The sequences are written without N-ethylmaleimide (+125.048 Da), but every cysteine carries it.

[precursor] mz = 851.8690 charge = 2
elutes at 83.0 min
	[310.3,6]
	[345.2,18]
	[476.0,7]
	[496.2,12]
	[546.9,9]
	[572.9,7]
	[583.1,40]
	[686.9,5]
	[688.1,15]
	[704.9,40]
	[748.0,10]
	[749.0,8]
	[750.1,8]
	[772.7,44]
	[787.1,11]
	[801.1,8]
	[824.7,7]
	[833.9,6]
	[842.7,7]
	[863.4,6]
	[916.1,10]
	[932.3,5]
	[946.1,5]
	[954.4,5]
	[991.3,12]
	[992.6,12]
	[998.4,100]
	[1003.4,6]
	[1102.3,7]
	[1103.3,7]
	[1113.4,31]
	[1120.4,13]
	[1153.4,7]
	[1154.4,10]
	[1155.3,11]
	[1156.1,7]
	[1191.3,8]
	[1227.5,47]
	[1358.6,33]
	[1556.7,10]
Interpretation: TGWMNDPNGFSWYK (near certain, 99%)
Mods: none
Observed mass: 1701.723 Da
Residues whose order the peaks leave open: P7-N8, G9-F10
Ion assignments:
310.3	y2
345.2	b3
476.0	b4
496.2	y3
572.9	b5-NH3
583.1	y4
688.1	b6-NH3
704.9	b6
772.7	y12(2+)
787.1	y6
801.1	y13(2+)
842.7	parent-H2O(2+)
916.1	b8
998.4	y8
1102.3	b10-H2O
1103.3	b10-NH3
1113.4	y9
1120.4	b10
1227.5	y10
1358.6	y11
1556.7	b13

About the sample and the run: Enzyme used for proteolysis: trypsin. Fragment spectra were generated by CID and measured on Orbitrap Fusion Lumos. Expect fragment mass errors of up to 0.5 m/z.